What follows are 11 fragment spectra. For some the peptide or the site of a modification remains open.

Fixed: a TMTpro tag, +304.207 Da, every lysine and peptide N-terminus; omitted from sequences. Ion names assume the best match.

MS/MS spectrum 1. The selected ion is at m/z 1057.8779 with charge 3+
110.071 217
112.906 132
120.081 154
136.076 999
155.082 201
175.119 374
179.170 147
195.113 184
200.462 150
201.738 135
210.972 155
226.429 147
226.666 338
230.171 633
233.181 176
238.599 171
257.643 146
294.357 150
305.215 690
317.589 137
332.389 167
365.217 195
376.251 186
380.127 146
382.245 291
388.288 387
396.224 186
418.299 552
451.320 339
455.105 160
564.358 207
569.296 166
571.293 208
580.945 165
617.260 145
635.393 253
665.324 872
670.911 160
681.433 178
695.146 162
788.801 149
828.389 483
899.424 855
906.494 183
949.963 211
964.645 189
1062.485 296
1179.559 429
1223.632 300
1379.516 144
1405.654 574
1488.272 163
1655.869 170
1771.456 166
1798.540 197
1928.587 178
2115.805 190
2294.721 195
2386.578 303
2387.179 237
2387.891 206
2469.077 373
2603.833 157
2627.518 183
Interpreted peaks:
imm(F) 120.081
imm(Y) 136.076
y1 175.119
tag ion 305.215
b1 376.251
b5^2 564.358
b7^2 635.393
b8^2 670.911
y8 906.494
b4 964.645
y11 1223.632
Match: AGKVYAAATEDM(+15.99)DCLTFGSPVLMR with an M+1 precursor - 0.90
Organism: Homo sapiens; Measured neutral mass: 3170.612 Da (M+1 peak)

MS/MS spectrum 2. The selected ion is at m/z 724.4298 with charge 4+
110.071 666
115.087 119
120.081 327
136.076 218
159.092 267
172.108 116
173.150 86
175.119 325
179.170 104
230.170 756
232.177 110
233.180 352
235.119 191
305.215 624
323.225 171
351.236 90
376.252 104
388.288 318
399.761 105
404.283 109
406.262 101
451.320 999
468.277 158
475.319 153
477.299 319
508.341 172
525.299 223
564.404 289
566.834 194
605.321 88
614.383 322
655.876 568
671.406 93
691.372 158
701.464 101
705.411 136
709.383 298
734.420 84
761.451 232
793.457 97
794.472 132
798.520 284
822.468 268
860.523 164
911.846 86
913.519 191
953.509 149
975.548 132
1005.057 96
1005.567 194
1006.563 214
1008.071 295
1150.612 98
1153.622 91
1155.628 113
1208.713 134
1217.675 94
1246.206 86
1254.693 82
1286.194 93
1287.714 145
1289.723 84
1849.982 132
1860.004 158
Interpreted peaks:
imm(F) 120.081
y1 175.119
tag ion 305.215
b1 404.283
b2 475.319
b5 734.420
y10 913.519
y13 1208.713
Match: VAMGAFDKTRPVVAAGAVGLAQR with an M+1 precursor - 0.65; or AIKDGDEEALKTM(+15.99)IK - 0.15
Measured neutral mass: 2893.690 Da (M+1 peak)

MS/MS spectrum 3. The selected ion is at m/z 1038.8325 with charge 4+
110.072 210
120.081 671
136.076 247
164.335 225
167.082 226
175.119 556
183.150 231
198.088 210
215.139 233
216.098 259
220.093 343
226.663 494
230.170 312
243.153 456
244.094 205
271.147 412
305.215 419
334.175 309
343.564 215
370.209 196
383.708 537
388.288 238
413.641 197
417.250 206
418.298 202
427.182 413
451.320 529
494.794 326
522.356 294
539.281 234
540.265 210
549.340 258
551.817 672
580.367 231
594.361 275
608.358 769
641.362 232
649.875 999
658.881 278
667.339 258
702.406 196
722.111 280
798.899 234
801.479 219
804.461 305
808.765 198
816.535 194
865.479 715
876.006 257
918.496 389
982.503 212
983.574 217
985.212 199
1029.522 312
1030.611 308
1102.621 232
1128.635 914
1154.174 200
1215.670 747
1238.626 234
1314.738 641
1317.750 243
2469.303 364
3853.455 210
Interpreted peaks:
imm(F) 120.081
y1 175.119
tag ion 305.215
b2 539.281
b3 667.339
b4-64 702.406
b5-64 801.479
y8 804.461
b5 865.479
b10^2 876.006
y9 918.496
b13-18^2 1030.611
y11 1128.635
y12 1215.670
y13 1314.738
Match: SM(+15.99)QVVPLDKQITIIDSPSFIVSPLNSSSALALR with an M+1 precursor - 0.85
Organism: Homo sapiens; Measured neutral mass: 4151.301 Da (M+1 peak)

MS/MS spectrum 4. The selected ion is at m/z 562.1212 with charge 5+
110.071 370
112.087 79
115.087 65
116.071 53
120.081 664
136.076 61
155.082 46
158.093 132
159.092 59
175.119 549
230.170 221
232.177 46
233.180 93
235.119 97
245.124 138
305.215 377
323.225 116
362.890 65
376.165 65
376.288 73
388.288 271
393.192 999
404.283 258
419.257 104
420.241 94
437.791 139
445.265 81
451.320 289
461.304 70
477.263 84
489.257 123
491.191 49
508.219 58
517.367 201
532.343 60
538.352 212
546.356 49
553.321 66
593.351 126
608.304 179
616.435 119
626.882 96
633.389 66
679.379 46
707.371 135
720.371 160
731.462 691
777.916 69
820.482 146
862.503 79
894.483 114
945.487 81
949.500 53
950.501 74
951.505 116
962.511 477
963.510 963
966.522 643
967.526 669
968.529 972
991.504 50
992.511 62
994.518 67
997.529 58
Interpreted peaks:
imm(H) 110.071
imm(R-17) 112.087
imm(F) 120.081
y1-17 158.093
imm(W) 159.092
y1 175.119
tag ion 305.215
b1 420.241
b2 477.263
y3 489.257
b3 608.304
b6^2 626.882
a4 679.379
b4 707.371
y9^2 777.916
Match: N(+0.98)GMVLKPHFHKDWQR - 0.65
Measured neutral mass: 2805.570 Da

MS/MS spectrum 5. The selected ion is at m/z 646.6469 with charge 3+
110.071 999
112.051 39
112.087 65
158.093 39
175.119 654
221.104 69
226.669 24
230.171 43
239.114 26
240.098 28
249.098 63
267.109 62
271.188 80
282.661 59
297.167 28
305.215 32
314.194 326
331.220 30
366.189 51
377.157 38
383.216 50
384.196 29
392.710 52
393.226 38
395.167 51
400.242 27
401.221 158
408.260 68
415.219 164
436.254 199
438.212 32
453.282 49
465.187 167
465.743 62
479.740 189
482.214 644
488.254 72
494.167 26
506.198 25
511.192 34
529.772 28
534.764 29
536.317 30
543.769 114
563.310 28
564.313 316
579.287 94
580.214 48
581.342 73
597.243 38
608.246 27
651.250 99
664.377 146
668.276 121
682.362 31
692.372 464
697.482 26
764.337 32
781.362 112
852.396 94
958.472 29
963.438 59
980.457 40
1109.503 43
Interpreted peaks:
imm(H) 110.071
imm(R-17) 112.087
y1-17 158.093
y1 175.119
internal HE-28 239.114
internal HE-18 249.098
internal HE 267.109
tag ion 305.215
y2-17 314.194
y2 331.220
internal QHE-18 377.157
internal QHE 395.167
a1 408.260
b4^2 415.219
b1 436.254
y3-17 465.187
b5^2 479.740
y3 482.214
internal ADC(+47.98)R 494.167
b6-18^2 534.764
a2 536.317
b6^2 543.769
b2 564.313
b7^2 579.287
y4-17 580.214
y4 597.243
y5-17 651.250
a3 664.377
y5 668.276
b3 692.372
y6-17 764.337
y6 781.362
y7 852.396
b5 958.472
y8-17 963.438
y8 980.457
y9 1109.503
Match: MQQHEQALADC(+47.98)RR - 0.90
Organism: Homo sapiens; Measured neutral mass: 1936.919 Da

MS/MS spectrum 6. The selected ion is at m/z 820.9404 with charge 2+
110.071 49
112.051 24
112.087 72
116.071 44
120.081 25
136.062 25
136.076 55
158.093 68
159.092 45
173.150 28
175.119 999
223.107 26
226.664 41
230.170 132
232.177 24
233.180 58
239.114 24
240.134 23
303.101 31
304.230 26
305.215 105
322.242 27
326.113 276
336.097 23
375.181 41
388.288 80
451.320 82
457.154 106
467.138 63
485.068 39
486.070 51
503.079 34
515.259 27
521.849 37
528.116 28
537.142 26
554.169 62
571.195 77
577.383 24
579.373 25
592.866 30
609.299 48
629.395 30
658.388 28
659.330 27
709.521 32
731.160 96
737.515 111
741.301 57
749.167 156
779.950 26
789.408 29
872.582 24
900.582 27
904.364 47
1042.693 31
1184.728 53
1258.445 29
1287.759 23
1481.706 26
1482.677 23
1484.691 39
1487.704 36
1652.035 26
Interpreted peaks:
imm(R-17) 112.087
imm(Y) 136.076
y1-17 158.093
y1 175.119
tag ion 305.215
y2 326.113
y3 457.154
y4-17 554.169
y4 571.195
b5^2 592.866
b6^2 658.388
a1 709.521
b1 737.515
y6 741.301
a2 872.582
b2 900.582
y7 904.364
b5 1184.728
Match: KYGLNMC(+47.98)R - 0.90
Organism: Homo sapiens; Measured neutral mass: 1639.866 Da

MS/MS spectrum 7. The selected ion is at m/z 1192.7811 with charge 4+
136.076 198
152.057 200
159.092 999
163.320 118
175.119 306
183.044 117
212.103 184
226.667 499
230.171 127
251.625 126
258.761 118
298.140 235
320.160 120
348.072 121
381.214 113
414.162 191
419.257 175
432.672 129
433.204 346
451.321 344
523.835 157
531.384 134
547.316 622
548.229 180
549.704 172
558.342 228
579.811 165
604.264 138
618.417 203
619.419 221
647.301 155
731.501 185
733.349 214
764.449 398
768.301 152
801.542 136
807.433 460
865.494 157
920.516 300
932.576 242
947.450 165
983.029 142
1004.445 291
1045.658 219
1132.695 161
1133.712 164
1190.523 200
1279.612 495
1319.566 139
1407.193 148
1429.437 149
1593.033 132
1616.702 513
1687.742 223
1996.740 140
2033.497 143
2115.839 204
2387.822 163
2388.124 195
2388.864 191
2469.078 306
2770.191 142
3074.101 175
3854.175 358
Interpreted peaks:
imm(Y) 136.076
imm(W) 159.092
y1 175.119
internal PAE 298.140
internal DPNS 414.162
b1 419.257
y3 433.204
b2 547.316
y4 548.229
internal PYIDD 604.264
y5 647.301
b4 807.433
b5 920.516
y8 1004.445
y9 1190.523
b8 1279.612
y10 1319.566
y13 1616.702
y14 1687.742
Match: NQPYIDDEWSGLNGLSSADPNSDWNAPAEEWGNWVDEER with an M+1 precursor - 0.60; or NQPYIDDEWSGLNGLSSADPNSDWN(+0.98)APAEEWGNWVDEER - 0.10; or NQPYIDDEWSGLNGLSSADPN(+0.98)SDWNAPAEEWGNWVDEER - 0.10; or NQPYIDDEWSGLN(+0.98)GLSSADPNSDWNAPAEEWGNWVDEER - 0.05
Organism: Homo sapiens; Measured neutral mass: 4767.095 Da (M+1 peak)

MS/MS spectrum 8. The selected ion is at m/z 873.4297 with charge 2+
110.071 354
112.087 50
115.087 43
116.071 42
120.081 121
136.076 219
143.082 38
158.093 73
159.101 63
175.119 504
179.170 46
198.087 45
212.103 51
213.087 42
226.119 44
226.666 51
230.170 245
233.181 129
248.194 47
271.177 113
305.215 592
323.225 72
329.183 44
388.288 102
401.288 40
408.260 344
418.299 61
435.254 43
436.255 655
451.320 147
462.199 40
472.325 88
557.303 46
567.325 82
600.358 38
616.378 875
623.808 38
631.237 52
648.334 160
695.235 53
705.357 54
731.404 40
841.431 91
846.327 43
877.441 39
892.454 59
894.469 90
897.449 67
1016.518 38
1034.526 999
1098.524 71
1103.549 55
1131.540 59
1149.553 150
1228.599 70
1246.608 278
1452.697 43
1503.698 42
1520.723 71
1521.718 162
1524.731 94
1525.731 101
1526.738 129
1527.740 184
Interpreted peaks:
imm(R-17) 112.087
imm(Y) 136.076
y1-17 158.093
y1 175.119
y2-17 271.177
tag ion 305.215
internal GSAL 329.183
y3 401.288
a1 408.260
b1 436.255
y4 472.325
y6 616.378
b3 648.334
internal PN(+0.98)GM(+15.99)YD 695.235
b4 705.357
y7 731.404
p-64^2 841.431
y8-17 877.441
y8 894.469
y10-64 1034.526
y10 1098.524
y11-64 1149.553
y12-64 1246.608
Match: MPN(+0.98)GM(+15.99)YDGSALIR - 0.98
Organism: Homo sapiens; Measured neutral mass: 1744.845 Da

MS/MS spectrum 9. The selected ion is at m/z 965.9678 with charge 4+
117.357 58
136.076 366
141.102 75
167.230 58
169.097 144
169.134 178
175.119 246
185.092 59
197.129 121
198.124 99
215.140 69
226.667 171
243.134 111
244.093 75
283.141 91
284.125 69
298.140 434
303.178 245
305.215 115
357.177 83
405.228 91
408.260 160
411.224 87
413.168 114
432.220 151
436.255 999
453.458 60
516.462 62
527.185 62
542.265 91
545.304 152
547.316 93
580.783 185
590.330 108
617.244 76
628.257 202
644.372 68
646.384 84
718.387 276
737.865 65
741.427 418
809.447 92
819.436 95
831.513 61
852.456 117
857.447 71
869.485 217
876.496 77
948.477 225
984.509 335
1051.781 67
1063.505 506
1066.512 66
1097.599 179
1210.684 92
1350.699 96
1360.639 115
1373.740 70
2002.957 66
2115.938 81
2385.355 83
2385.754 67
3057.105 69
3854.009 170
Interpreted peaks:
imm(Y) 136.076
internal PA-28 141.102
internal PA 169.097
internal PV-28 169.134
y1 175.119
internal PV 197.129
internal EL-28 215.140
internal EL 243.134
internal EN 244.093
internal PGQ 283.141
internal DPA 284.125
internal PAE 298.140
y2 303.178
tag ion 305.215
internal LEN 357.177
a1 408.260
internal PAEL 411.224
internal EDPA 413.168
y3 432.220
b1 436.255
internal YDTM(+15.99) 527.185
internal PAELM 542.265
y4 545.304
b3 590.330
internal PGQTED 628.257
y5 644.372
b4 718.387
y6 741.427
b5 819.436
y7-17 852.456
y7 869.485
b6 948.477
y8 984.509
b7 1063.505
y9 1097.599
y10 1210.684
b10 1360.639
y11 1373.740
Match: MPGQTEDPAELMLENYDTM(+15.99)YLLDQPVLEQR with an M+1 precursor - 0.55; or MPGQTEDPAELM(+15.99)LENYDTMYLLDQPVLEQR with an M+1 precursor - 0.40
Organism: Homo sapiens; Measured neutral mass: 3859.842 Da (M+1 peak)

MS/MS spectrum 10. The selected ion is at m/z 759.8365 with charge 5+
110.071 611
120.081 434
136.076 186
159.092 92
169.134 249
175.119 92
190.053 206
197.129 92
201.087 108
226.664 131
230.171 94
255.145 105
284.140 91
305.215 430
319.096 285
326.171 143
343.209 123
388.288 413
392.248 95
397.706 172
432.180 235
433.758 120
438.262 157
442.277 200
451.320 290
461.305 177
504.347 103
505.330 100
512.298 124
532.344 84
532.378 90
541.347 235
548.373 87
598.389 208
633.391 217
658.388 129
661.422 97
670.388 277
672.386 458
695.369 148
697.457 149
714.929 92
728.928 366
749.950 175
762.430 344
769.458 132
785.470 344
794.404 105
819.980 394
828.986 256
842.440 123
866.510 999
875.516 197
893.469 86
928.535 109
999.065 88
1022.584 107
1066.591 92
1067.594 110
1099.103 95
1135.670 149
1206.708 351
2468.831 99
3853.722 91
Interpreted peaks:
imm(H) 110.071
imm(F) 120.081
imm(W) 159.092
internal PV-28 169.134
y1 175.119
internal PV 197.129
internal AE 201.087
y2-17 255.145
internal PW 284.140
tag ion 305.215
internal EPV 326.171
y3 343.209
b1 392.248
y8^2 433.758
y4 442.277
internal KA 504.347
b2 505.330
internal VK 532.378
y5 541.347
b3 633.391
internal EVK 661.422
y6 670.388
b9^2 672.386
b10^2 728.928
y11^2 749.950
b4 762.430
y7 769.458
b11^2 785.470
b12-18^2 819.980
b12^2 828.986
y8 866.510
b5 875.516
b15^2 999.065
b6 1022.584
y10 1066.591
y10+i 1067.594
b17^2 1099.103
b7 1135.670
b8 1206.708
Match: SLQELFLAHILSPWGAEVKAEPVEVVAPR with an M+1 precursor - 0.99
Organism: Homo sapiens; Measured neutral mass: 3794.146 Da (M+1 peak)

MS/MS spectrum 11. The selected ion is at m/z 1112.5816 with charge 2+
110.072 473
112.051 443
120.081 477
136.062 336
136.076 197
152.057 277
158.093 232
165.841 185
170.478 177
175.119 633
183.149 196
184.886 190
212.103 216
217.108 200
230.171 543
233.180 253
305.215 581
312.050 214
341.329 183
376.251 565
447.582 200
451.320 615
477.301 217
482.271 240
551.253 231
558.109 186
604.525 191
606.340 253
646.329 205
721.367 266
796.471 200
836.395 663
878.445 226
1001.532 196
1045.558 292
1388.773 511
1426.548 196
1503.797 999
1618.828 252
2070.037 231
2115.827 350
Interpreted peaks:
imm(F) 120.081
y1-17 158.093
y1 175.119
internal NP 212.103
tag ion 305.215
b1 376.251
b2 477.301
y4-17 482.271
b3 606.340
b4 721.367
y7 796.471
b5 836.395
y12 1388.773
y13 1503.797
y14 1618.828
Match: ATEN(+0.98)DIANFFSPLNPIR - 0.90
Organism: Homo sapiens; Measured neutral mass: 2223.149 Da

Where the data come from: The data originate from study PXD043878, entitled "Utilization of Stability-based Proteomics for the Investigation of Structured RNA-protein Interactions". The origin of the sample is Homo sapiens. Experimental condition: strain: LNCaP; material: nuclear lysate. The proteins underwent trypsin digestion. Instrument and fragmentation method: Orbitrap Exploris 480, HCD.